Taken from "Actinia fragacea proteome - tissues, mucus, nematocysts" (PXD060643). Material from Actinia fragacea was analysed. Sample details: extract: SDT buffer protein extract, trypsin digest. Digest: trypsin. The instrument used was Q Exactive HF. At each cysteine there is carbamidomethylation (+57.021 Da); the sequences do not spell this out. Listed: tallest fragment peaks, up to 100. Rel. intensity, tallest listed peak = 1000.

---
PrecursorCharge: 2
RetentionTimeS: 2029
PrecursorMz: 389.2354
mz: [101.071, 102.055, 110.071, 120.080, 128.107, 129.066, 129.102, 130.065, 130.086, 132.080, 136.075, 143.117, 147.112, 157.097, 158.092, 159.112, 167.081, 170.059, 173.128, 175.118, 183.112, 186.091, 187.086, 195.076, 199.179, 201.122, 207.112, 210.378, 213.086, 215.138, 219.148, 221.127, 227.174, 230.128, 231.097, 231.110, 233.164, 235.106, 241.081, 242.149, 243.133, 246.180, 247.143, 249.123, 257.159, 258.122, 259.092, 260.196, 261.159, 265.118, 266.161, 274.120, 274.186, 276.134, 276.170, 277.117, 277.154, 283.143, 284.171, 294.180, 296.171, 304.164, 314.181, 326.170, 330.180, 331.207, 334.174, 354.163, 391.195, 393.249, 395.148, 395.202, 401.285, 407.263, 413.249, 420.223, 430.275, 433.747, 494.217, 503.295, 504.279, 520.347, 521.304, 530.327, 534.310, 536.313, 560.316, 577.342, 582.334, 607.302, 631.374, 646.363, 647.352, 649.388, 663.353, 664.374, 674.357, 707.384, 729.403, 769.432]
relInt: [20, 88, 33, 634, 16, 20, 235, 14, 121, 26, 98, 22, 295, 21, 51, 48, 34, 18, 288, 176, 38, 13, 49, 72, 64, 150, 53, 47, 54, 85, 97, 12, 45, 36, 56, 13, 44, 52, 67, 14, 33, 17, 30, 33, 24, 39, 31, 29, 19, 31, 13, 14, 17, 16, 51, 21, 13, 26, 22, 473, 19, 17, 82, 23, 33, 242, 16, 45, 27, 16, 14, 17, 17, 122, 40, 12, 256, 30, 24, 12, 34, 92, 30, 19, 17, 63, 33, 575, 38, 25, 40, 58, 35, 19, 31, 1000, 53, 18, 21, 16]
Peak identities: 175.118: y1, 274.186: y2, 331.207: y3, 430.275: y4, 577.342: y5, 664.374: y6, 201.122: b2, 504.279: b5, 158.092: y1-NH3, 257.159: y2-NH3, 314.181: y3-NH3, 413.249: y4-NH3, 560.316: y5-NH3, 646.363: y6-H2O, 647.352: y6-NH3, 183.112: b2-H2O, 330.180: b3-H2O, 173.128: a2, 129.102: VG-CO internal, 157.097: VG internal, 207.112: SF-CO internal, 219.148: FV-CO internal, 235.106: SF internal, 247.143: FV internal, 304.164: FVG internal, 334.174: SFV internal, 391.195: SFVG internal, 120.080: imm F
Call: ISFVGVR - confident, 99%
Modified residues: none; Molecular formula: C36H60N10O9; Calculated mass: 776.4545 Da; Precursor error: +2.3 ppm; Order taken from the database: none